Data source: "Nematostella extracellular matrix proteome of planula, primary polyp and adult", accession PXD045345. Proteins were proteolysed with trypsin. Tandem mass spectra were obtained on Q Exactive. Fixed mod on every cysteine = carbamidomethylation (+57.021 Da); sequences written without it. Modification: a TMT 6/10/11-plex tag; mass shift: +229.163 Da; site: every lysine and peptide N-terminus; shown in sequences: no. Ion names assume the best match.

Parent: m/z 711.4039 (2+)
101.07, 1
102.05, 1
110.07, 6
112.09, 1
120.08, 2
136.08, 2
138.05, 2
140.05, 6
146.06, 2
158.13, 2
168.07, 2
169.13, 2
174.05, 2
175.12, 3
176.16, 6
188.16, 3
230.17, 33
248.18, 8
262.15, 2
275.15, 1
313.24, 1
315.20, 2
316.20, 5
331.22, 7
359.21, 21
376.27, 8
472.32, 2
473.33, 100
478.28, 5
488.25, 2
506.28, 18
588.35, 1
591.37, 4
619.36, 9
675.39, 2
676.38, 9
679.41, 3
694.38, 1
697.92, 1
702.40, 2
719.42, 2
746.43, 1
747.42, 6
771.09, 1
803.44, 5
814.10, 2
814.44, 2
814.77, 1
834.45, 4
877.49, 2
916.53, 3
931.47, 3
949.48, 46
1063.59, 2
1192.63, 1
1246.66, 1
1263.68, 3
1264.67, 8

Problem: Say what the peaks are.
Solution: y1 +K 376.27, y2 +P 473.33, y3 +D 588.35, y4 +S 675.39, y5 +A 746.43, y6 +G 803.44, y7 +L 916.53, y8 +F 1063.59, b1 +E 359.21, b2 +F 506.28, b3 +L 619.36, b4 +G 676.38, b5 +A 747.42, b6 +S 834.45, b7 +D 949.48, b7-H2O 931.47, a1 331.22, a2 478.28, a3 591.37, a5 719.42, prec-H2O++ 702.40, imm E 102.05, imm F 120.08, intact tag 230.17

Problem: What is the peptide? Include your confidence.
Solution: EFLGASDPK 99%

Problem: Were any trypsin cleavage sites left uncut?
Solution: Zero.

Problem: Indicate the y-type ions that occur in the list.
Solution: y1, y2, y3, y4, y5, y6, y7 and y8.

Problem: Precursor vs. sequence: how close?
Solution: By calculation the m/z is 711.4057, which means an error of -2.5 ppm.